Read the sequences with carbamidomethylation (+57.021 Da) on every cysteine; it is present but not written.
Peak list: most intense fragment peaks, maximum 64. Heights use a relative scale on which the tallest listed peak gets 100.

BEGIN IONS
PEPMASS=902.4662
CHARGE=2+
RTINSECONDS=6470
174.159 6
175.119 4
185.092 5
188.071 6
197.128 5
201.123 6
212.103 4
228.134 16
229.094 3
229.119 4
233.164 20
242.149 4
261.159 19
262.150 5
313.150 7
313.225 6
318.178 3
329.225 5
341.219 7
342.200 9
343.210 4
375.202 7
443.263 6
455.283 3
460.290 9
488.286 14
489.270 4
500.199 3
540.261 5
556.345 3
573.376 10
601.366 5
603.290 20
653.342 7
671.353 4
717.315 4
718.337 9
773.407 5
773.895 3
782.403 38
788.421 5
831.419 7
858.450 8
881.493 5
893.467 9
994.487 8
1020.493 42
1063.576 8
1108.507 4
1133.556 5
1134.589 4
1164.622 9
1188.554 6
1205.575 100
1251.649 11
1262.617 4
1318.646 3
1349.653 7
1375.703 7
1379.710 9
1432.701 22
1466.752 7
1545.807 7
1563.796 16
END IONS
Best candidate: DLLLSEIPSSTASLDSR - very high, 99%
Formula: C76H130N20O30
Calculated mass: 1802.9262 Da
Mass error: -4.6 ppm
Share of listed intensity explained: 18%
Protein's organism: Cricetulus griseus
Precursor neutral mass: 1802.918 Da
Order taken from the database: D1-L2, S9-D15
Explained peaks:
- 1020.49: y10
- 893.47: parent-18^2
- 342.20: b3
- 1349.65: y13
- 653.34: b6-18
- 201.12: a2
- 788.42: y15^2
- 881.49: b8
- 262.15: y2
- 175.12: y1
- 229.12: b2
- 671.35: b6
- 1262.62: y12
- 455.28: b4

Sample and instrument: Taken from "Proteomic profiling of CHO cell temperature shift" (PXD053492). The sample analysed here came from Cricetulus griseus. Conditions of this sample: strain: CHO-K1 (monoclonal antibody producing); material: cells; medium: SFM-II; treatment: temperature shift to 31 °C. The digestion used trypsin. Recorded with HCD fragmentation (instrument: Orbitrap Eclipse).